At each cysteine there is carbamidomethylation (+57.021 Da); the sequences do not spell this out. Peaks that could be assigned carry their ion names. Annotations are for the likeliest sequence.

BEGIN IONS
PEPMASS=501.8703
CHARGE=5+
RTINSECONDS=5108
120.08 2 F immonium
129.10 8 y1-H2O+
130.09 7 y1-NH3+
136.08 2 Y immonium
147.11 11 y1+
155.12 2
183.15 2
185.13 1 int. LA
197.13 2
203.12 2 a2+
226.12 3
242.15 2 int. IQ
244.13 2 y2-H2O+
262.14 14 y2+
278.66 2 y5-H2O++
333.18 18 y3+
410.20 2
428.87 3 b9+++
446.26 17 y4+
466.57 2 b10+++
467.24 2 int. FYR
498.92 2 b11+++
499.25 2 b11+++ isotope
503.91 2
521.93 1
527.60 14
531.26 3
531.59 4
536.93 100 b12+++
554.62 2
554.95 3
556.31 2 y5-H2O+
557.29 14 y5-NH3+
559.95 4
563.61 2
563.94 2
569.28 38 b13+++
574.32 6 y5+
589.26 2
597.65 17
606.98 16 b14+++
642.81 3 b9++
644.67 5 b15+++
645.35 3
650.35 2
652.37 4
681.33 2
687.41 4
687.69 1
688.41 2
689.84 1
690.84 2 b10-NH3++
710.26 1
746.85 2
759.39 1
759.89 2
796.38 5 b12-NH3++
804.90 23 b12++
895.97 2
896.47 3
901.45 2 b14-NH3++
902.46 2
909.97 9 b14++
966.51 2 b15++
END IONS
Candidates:
1. VMCFYRRRDLPNPLIQLADK	near certain
PTMs: only the fixed ones; Elemental formula: C111H181N33O29S2; Calculated monoisotopic mass: 2504.3144 Da; Precursor mass error: +0.3 ppm; Bonds covered: 11 of 19; Taxon: Trichoplusia ni; Precursor neutral mass: 2504.315 Da

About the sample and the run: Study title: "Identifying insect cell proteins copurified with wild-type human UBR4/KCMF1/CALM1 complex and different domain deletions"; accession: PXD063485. Biological source: Trichoplusia ni. The peptides result from digestion with trypsin. The measurements used Orbitrap Exploris 480 as the mass spectrometer and HCD for fragmentation.